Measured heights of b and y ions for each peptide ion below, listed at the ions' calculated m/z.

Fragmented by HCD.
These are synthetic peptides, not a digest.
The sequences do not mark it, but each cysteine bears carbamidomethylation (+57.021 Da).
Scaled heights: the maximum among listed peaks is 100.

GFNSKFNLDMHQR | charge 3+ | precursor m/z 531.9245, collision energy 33
175.119[26] y1
205.097[45] b2
220.622[38] y3²⁺
286.142[62] y4²⁺
303.178[50] y2
319.140[10] b3
343.656[10] y5²⁺
400.198[12] y6²⁺
406.172[7] b4
440.236[81] y3
457.219[10] y7²⁺
530.753[36] y8²⁺
534.267[5] b5
571.277[95] y4
594.801[52] y9²⁺
638.317[62] y10²⁺
646.298[2] b11²⁺
681.336[10] b6
686.304[100] y5
695.338[83] y11²⁺
795.378[19] b7
799.388[33] y6
908.462[2] b8
913.431[50] y7
1023.489[10] b9
1060.499[60] y8

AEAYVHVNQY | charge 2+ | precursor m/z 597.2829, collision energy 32
182.081[32] y1
201.087[100] b2
272.124[26] b3
310.140[5] y2
424.183[4] y3
435.187[6] b4
660.310[20] y5
671.315[16] b6
759.378[11] y6
770.383[12] b7
884.426[16] b8
922.442[17] y7
993.479[35] y8
1012.485[11] b9
1122.521[4] y9

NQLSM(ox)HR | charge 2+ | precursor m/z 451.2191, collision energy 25
175.119[9] y1
243.109[66] b2
312.178[8] y2
330.168[5] y5²⁺
356.193[17] b3
394.198[11] y6²⁺
459.213[7] y3
546.245[68] y4
659.329[100] y5
727.319[2] b6

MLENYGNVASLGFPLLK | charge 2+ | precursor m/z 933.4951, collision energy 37
147.113[9] y1
245.132[28] b2
260.197[25] y2
373.281[6] y3
374.174[11] b3
470.334[100] y4
488.217[6] b4
617.402[9] y5
651.281[4] b5
674.424[21] y6
787.508[8] y7
874.540[15] y8
945.577[24] y9
1044.645[6] y10
1158.688[2] y11
1215.710[11] y12
1378.773[1] y13
1492.816[1] y14

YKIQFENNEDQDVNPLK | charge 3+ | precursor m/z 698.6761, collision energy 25
147.113[28] y1
260.197[8] y2
357.250[79] y3
407.227[8] y7²⁺
462.235[10] b7²⁺
464.740[5] y8²⁺
471.293[53] y4
570.361[34] y5
583.777[20] b9²⁺
586.283[10] y10²⁺
641.291[7] b10²⁺
643.305[3] y11²⁺
685.388[82] y6
705.320[5] b11²⁺
762.834[16] b12²⁺
812.368[4] b13²⁺
813.446[64] y7
923.462[49] b7
928.473[100] y8
1037.505[15] b8
1057.516[29] y9
1166.548[10] b9
1171.559[41] y10
1281.575[8] b10

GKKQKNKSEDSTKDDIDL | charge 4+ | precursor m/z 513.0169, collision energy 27
132.102[26] y1
186.124[3] b2
247.129[14] y2
381.875[1] b10³⁺
406.759[3] b7²⁺
410.886[1] b11³⁺
450.275[1] b8²⁺
514.796[3] b9²⁺
525.609[2] b14³⁺
563.952[22] b15³⁺
572.309[4] b10²⁺
601.646[20] b16³⁺
615.826[2] b11²⁺
639.989[100] b17³⁺
666.349[3] b12²⁺
730.397[3] b13²⁺
787.910[3] b14²⁺
845.424[6] b15²⁺